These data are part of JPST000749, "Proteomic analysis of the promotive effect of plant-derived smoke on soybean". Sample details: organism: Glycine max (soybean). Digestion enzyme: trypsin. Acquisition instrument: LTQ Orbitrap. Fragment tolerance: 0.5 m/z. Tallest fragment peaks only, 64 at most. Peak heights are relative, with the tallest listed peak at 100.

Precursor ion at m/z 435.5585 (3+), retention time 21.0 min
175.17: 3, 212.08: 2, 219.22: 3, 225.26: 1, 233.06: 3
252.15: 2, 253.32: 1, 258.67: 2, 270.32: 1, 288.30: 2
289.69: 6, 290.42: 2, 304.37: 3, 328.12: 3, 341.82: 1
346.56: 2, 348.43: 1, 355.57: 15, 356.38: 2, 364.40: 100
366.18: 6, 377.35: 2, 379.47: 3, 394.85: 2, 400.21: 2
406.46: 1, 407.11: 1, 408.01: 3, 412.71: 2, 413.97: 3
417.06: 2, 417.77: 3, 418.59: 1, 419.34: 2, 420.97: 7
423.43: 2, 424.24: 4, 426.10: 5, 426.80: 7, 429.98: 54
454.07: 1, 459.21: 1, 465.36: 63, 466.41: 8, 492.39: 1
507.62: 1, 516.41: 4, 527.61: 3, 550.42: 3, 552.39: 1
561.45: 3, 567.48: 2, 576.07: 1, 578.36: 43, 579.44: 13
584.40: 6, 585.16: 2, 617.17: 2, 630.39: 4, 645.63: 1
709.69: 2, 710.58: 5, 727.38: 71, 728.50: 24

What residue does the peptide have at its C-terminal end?
That is arginine (R).

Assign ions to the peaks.
175.17: y1 | 516.41: y4 | 630.39: y5 | 727.38: y6 | 364.40: y6^2 | 420.97: y7^2 | 584.40: y10^2 | 366.18: b3 | 465.36: b4 | 578.36: b5 | 289.69: b5^2 | 355.57: y6-18^2 or y6-17^2 | 429.98: parent-18^3 | 466.41: b4 isotope | 579.44: b5 isotope | 728.50: y6 isotope

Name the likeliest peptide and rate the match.
#1 HNNVIPNGHFR (99%)

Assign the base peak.
The m/z 364.40 peak is y6^2, meaning the last 6 residues (PNGHFR), charge 2+.

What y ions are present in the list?
y1, y4, y5, y6, y7 and y10.

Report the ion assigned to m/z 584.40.
m/z 584.40 is labelled y10^2, which refers to the last 10 residues (NNVIPNGHFR), charge 2+.